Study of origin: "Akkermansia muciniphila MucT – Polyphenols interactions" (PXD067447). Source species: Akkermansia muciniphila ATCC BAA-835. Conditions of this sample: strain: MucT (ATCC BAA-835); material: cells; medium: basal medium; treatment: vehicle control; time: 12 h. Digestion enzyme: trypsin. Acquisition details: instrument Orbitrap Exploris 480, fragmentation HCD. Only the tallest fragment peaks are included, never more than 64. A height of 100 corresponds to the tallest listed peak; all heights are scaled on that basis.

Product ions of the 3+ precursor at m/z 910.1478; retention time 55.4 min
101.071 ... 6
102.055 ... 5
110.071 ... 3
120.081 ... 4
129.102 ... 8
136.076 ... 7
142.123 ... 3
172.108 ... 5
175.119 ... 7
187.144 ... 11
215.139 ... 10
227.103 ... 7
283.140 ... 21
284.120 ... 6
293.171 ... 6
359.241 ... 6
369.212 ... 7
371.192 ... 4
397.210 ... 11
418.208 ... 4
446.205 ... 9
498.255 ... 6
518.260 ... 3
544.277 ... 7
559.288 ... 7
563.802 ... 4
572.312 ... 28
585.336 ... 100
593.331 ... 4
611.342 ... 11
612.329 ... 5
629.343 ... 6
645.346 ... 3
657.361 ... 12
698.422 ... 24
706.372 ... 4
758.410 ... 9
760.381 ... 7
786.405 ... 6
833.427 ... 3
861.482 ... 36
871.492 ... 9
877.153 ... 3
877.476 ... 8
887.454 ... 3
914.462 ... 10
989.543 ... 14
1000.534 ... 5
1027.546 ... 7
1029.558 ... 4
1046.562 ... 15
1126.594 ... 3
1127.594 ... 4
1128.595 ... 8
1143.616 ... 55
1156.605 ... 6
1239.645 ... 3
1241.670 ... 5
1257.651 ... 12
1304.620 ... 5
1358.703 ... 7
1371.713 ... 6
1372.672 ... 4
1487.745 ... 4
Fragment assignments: y1 (175.119), y3 (359.241), y5 (585.336), y5(2+) (293.171), y6 (698.422), y7 (861.482), y8 (989.543), y9 (1046.562), y10 (1143.616), y10(2+) (572.312), y11 (1257.651), y12 (1358.703), y13 (1487.745), b2 (215.139), b5 (498.255), b6 (611.342), b7 (758.410), b8 (871.492), b9 (1000.534), b10 (1128.595), b11 (1241.670), y10-NH3 (1126.594), y10-NH3(2+) (563.802), y11-H2O (1239.645), b6-H2O (593.331), a2 (187.144), int. PE (227.103), int. PGQ (283.140), int. IEQ (371.192), int. PEGI (397.210), int. PGQY (446.205), int. FIEQ (518.260), int. PEGIF (544.277), int. PGQYI (559.288), int. PEGIFI (657.361), Q immonium (101.071), E immonium (102.055), F immonium (120.081), Y immonium (136.076), y10-NH3 M+1 (1127.594)
Interpretation: ITPEGIFIEQLETNPGQYIPEALR
Estimated probability: 99%
Other possibilities: nothing close
Mods: none
Elemental formula: C124H194N30O39
Monoisotopic mass: 2727.4119 Da
Matched intensity: 80%
Cleavages seen: 18 of 23
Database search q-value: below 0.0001
Source protein: Fumarate hydratase class I (Amuc_2144, B2UPS4)
Residues: 328-351
Measured neutral mass: 2727.422 Da
Residues the ladder does not order: I1-T2, P3-G5, P20-E21, A22-L23